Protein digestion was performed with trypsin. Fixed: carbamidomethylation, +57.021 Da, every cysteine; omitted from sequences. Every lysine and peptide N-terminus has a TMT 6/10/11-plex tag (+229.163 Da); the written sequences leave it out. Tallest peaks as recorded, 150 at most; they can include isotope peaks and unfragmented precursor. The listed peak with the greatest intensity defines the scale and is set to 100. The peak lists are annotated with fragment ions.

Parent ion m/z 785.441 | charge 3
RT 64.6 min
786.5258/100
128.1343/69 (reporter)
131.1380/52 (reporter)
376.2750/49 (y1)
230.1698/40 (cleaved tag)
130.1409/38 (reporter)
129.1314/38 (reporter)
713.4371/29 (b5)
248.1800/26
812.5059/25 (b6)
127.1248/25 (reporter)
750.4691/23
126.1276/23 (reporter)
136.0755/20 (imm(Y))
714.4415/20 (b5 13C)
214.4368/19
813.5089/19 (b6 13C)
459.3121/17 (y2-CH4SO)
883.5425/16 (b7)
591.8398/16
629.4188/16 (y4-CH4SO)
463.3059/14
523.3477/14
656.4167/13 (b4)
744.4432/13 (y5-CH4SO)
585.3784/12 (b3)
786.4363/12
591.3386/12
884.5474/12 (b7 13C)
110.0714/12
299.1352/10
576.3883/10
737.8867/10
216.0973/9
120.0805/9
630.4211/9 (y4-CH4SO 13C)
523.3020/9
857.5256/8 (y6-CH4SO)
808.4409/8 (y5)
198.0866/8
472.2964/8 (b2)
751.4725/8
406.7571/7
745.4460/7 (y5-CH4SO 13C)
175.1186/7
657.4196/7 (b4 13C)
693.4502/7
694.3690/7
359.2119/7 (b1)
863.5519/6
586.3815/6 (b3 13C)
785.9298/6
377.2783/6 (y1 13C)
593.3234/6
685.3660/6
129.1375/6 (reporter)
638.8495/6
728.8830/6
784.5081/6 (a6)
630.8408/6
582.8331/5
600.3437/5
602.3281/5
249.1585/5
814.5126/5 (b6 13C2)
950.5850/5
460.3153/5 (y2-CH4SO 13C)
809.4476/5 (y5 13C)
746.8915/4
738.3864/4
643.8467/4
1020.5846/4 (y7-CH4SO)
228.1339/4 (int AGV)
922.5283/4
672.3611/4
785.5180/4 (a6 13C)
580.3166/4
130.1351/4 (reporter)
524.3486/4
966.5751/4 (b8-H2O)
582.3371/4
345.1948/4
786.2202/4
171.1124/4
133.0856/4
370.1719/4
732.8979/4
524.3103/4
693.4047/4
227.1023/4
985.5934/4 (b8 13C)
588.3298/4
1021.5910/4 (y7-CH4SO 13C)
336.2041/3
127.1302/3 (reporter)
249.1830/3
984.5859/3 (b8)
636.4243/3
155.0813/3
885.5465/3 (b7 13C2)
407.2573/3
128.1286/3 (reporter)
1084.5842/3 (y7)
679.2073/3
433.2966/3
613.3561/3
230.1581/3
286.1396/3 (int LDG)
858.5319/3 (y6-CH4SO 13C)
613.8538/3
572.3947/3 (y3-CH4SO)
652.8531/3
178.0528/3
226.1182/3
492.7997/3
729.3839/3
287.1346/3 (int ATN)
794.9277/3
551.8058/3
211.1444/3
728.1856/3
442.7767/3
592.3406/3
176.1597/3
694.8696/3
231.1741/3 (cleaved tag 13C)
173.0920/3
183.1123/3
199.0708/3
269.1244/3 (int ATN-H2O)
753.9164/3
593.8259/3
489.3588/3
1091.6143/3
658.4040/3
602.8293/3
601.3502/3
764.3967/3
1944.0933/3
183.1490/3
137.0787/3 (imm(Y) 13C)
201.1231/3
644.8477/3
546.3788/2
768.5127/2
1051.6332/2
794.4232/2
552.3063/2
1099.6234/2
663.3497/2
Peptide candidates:
1. ELLAGVATNTAYLDGLM(ox)K - secure
Calculated monoisotopic mass: 2353.2969 Da | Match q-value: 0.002 | Measured neutral mass: 2353.301 Da